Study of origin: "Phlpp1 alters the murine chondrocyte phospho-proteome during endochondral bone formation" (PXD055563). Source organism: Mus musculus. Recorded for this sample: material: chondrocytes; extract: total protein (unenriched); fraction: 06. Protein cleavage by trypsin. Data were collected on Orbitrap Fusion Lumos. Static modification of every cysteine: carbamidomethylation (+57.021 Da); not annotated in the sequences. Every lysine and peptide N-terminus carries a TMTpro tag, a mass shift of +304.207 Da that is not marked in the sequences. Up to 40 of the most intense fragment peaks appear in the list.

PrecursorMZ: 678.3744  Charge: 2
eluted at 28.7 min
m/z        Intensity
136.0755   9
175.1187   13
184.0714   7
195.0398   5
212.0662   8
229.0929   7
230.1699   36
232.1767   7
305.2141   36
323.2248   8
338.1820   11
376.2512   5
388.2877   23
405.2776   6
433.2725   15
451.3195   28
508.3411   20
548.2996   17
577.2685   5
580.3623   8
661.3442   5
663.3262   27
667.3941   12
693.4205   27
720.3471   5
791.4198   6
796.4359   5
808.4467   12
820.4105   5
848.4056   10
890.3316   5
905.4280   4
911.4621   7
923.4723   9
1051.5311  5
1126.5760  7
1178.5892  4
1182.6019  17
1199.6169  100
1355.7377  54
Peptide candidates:
  QN[+0.9840]DGQGK, probability 99%
Modifications: deamidation on N2; Monoisotopic mass: 1354.7338 Da; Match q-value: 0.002; Organism: Mus musculus; Observed mass: 1354.734 Da; Residues the ladder does not order: none
Peaks accounted for:
precursor	1355.7377
whole tag	305.2141
y1	451.3195
y4	693.4205
b3	663.3262
y2	508.3411
b2	548.2996
b1	433.2725
y5	808.4467
b5	848.4056
y6	923.4723
y5-NH3	791.4198
a1	405.2776
b4	720.3471
a5	820.4105
b6	905.4280